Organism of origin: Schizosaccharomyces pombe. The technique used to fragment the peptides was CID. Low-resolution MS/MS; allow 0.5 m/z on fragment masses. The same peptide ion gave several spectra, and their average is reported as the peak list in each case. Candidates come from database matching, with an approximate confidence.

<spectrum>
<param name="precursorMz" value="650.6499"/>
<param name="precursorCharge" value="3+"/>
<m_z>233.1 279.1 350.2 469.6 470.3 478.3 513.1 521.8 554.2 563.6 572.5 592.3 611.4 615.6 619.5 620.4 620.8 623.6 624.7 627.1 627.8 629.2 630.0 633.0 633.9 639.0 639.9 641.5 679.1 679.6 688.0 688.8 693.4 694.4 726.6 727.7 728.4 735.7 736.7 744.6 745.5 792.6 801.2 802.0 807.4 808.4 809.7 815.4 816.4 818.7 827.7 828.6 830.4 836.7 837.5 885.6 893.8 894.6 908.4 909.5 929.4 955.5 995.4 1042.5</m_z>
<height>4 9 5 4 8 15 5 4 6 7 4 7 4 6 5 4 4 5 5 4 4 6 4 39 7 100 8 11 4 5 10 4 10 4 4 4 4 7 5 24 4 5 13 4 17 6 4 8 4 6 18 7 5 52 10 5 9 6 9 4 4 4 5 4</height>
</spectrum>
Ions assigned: y4 (478.3) | y5 +N (592.3) | y6 +T (693.4) | y7 +N (807.4) | y8 +T (908.4) | y9 +S (995.4) | y12 2+ +HNQ (688.0) | y13 2+ +L (744.6) | y14 2+ +L (801.2) | y15 2+ +A (836.7) | b2 +YD (279.1) | b3 +A (350.2) | b8 (955.5) | b9 +S (1042.5) | b9 2+ (521.8) | y6 M+1 (694.4) | y7 M+1 (808.4) | y8 M+1 (909.5)
Plausible peptides: {"YDALLHNQSTNTNPFSK": 0.99}
Chemical formula: C85H128N24O29
Protein: Pyruvate carboxylase (pyr1, Q9UUE1)
Protein positions: 5-21
Organism: Schizosaccharomyces pombe